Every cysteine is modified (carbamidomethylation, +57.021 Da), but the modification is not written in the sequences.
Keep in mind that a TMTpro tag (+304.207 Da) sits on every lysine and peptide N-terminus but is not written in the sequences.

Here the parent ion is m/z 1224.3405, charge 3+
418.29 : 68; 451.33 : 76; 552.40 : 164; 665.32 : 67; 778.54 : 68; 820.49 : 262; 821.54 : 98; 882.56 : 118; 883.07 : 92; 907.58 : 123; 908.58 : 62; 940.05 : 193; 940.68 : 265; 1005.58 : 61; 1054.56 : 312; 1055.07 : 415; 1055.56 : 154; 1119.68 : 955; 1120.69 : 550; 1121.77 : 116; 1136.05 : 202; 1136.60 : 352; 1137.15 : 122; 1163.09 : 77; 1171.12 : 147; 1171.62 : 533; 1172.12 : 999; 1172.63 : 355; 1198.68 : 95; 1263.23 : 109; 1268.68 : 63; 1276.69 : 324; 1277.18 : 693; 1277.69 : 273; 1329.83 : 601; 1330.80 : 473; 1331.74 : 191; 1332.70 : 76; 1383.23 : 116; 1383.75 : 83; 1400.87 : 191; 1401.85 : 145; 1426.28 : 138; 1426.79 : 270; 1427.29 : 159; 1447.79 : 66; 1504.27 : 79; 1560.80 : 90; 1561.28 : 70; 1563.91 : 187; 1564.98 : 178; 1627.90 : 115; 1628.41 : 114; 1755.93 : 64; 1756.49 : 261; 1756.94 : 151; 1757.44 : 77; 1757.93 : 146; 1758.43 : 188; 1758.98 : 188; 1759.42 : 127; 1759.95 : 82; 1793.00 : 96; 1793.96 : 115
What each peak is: 451.33 is y1 +K, 552.40 is y2 +T, 778.54 is y4 +II, 907.58 is y5 +E, 1119.68 is y7 +PD, 1329.83 is y9 +PI, 1400.87 is y10 +A, 1563.91 is y11 +Y, 1793.00 is y13 +ND, 1426.28 is y20²⁺, 418.29 is b1 +I, 820.49 is b5, 1005.58 is b7 +GQ, 882.56 is b11²⁺, 940.05 is b12²⁺ +D, 1054.56 is b14²⁺ +ND, 1136.05 is b15²⁺ +Y, 1171.62 is b16²⁺ +A, 1504.27 is b22²⁺, 1560.80 is b23²⁺ +I, 1383.75 is y10-NH3, 1276.69 is b18²⁺ or y17²⁺, 821.54 is b5+i, 908.58 is y5+i, 1120.69 is y7+i, 1330.80 is y9+i, 1401.85 is y10+i, 1564.98 is y11+i, 1793.96 is y13+i
Possible sequences:
* IASEDGQNVLKDNDYAPIPDEIITK: firm
Modified residues: only the fixed ones
Calculated monoisotopic mass: 3669.9923 Da
Error: +2.0 ppm
Backbone bonds with an ion: 14 of 24
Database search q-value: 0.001
Protein: Phosphate-binding protein (KY5_3809, A0A291QBG6)
Taxon: Streptomyces formicae
Observed mass: 3670.000 Da
Specificity: one end was not made by the enzyme

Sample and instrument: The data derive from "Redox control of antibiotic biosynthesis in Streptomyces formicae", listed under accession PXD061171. The sample under study is from Streptomyces formicae. Sample details: material: whole-cell biomass; medium: SFM agar; time: 5 days growth. Proteolysis: trypsin. The fragmentation method was CID, and the measurements were made on Orbitrap Eclipse. Low-resolution MS/MS; allow 0.5 m/z on fragment masses.